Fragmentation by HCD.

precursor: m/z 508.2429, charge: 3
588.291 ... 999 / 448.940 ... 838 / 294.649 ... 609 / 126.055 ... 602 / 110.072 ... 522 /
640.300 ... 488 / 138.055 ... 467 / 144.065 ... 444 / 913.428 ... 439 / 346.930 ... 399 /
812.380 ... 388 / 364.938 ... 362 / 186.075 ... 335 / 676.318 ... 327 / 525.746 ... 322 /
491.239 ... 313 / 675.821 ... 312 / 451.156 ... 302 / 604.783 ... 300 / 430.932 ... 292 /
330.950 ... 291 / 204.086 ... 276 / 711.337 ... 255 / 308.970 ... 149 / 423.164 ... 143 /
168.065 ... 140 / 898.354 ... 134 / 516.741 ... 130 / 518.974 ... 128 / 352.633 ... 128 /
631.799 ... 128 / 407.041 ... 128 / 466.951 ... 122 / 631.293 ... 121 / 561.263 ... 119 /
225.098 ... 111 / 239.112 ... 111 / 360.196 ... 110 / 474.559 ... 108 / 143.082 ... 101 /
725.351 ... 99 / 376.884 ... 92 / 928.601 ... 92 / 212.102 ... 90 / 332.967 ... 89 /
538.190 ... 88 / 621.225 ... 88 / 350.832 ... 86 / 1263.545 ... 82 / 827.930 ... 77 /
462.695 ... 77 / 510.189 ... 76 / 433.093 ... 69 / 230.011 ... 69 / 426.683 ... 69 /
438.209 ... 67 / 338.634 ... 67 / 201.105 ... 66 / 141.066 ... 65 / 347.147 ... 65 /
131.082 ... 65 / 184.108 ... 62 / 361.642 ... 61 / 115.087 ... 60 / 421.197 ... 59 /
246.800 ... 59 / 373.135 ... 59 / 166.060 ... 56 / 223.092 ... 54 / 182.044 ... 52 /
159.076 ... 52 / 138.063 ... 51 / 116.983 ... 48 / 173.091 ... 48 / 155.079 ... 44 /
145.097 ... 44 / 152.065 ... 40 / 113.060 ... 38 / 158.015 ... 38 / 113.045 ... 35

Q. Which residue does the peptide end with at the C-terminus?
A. Arginine, i.e. R.

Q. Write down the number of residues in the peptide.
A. Residues: 15.

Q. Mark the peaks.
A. y3 at 360.20; y4 at 491.24; y5 at 588.29; y5++ at 294.65; y6 at 725.35; y7 at 812.38; y8 at 913.43; y9++ at 525.75; y10++ at 561.26; y11++ at 604.78; y12++ at 640.30; y13++ at 675.82; y14+++ at 474.56; b2 at 173.09; b8 at 711.34; b11++ at 516.74; y12-H2O++ at 631.29; b2-H2O at 155.08; a2 at 145.10; Imm-H at 110.07; y12-H2O++ isotope at 631.80; y13++ isotope at 676.32

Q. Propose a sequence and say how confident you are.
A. {"TAAASAHTSHPMQGR": "99%"}